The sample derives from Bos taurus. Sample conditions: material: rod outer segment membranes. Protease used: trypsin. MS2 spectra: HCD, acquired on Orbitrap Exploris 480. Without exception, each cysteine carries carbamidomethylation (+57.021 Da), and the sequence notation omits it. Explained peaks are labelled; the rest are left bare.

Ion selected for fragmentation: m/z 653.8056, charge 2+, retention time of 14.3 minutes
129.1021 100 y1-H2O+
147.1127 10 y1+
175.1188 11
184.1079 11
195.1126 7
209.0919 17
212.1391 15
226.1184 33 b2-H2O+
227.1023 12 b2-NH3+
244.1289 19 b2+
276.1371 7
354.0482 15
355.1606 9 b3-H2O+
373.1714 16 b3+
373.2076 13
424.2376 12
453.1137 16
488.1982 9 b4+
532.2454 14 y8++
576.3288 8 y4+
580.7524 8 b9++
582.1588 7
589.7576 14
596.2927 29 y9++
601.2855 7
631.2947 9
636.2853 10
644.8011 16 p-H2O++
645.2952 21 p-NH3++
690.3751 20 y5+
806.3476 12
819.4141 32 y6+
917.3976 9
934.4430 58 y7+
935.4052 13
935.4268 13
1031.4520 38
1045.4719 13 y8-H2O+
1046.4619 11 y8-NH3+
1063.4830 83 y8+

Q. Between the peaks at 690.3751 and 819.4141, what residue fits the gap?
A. Observed difference: 129.0390. Matching residue: glutamate (E). Residue mass: 129.0426.

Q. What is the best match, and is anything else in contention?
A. DKEDENCLRK
Confidence in the match: 0.99

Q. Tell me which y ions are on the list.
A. y1, y4, y5, y6, y7, y8 and y9.

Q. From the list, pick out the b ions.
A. b2, b3, b4 and b9.

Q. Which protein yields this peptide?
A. Phosducin (PDC, P19632), residues 83 to 92.

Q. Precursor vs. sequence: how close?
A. The calculated m/z comes out at 653.8064, for an error of -1.3 ppm.